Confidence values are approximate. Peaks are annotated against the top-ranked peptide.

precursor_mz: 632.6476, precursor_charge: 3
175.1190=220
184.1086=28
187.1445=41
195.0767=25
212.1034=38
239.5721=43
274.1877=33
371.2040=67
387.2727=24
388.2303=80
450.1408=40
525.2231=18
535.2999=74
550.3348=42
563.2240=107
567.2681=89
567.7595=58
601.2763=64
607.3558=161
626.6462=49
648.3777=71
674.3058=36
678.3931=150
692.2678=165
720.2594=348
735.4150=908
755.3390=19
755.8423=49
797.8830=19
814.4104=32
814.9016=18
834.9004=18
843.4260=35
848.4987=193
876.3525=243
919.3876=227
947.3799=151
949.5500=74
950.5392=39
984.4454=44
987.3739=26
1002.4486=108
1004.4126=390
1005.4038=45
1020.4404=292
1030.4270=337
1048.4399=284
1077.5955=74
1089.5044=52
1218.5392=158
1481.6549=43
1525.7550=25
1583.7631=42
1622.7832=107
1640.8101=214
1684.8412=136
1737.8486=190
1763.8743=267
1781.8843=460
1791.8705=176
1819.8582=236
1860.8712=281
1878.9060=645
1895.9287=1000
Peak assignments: 175.1190 -> y(1) +R, 274.1877 -> y(2) +V, 387.2727 -> y(3) +I, 550.3348 -> y(4) +Y, 607.3558 -> y(5) +G, 678.3931 -> y(6) +A, 735.4150 -> y(7) +G, 848.4987 -> y(8) +L, 949.5500 -> y(9) +T, 1077.5955 -> y(11) +GA, 814.4104 -> y(16)²⁺, 1684.8412 -> y(17) +G, 1781.8843 -> y(18) +P, 212.1034 -> b(2) +NP, 720.2594 -> b(7), 876.3525 -> b(9) +VG, 1048.4399 -> b(11) +AT, 1218.5392 -> b(13) +LG, 1763.8743 -> y(18)-H2O, 195.0767 -> b(2)-NH3, 1030.4270 -> b(11)-H2O, 184.1086 -> a(2), 692.2678 -> a(7), 1020.4404 -> a(11), 626.6462 -> parent-H2O³⁺, 1895.9287 -> parent
Peptide matches:
  NPGGNIEVGATLGAGYIVR and a calcium ion in place of two protons (+37.947 Da), position not fixed by the fragments - fairly high
Protein: Carbohydrate binding domain cbm49 protein (ACA1_245650, L8GK98)
Taxon: Acanthamoeba castellanii

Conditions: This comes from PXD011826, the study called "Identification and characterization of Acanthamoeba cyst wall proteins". The sample originates from Acanthamoeba castellanii str. Neff. Experimental condition: strain: Neff; material: purified mature cyst walls. Digestion enzyme: trypsin.